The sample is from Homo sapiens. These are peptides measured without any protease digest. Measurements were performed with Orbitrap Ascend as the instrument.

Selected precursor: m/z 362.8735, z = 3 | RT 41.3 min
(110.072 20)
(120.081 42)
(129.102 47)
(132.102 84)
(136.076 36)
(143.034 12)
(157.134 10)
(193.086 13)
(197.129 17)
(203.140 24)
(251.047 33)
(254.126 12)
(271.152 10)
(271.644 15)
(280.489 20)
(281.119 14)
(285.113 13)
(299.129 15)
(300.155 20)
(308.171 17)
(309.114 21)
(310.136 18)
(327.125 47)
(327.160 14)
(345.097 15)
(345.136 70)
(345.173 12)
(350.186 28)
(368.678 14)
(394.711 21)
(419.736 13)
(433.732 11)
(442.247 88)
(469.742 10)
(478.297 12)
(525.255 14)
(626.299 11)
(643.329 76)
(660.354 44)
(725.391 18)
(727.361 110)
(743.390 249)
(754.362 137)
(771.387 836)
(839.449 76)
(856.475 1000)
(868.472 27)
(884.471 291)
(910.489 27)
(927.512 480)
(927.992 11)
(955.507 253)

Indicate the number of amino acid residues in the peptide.
Number of residues: 9.

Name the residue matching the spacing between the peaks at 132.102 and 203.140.
A difference of 71.038 is observed; it matches alanine (A), residue mass 71.037.

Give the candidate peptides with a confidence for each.
NRDRTQIAL - confident

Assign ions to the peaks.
{"856.475": "a7", "771.387": "b6", "927.512": "a8", "884.471": "b7", "955.507": "b8", "743.390": "a6", "754.362": "b6-NH3", "132.102": "y1", "643.329": "b5", "203.140": "y2", "271.644": "b4²⁺", "525.255": "b4-NH3", "254.126": "b2-NH3", "433.732": "b7-H2O²⁺", "626.299": "b5-NH3", "271.152": "b2", "469.742": "b8-NH3²⁺"}

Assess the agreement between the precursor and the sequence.
The computed m/z is 362.8720; the error is therefore +4.1 ppm.

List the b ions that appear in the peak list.
b2, b4, b5, b6, b7 and b8.

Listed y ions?
y1 and y2.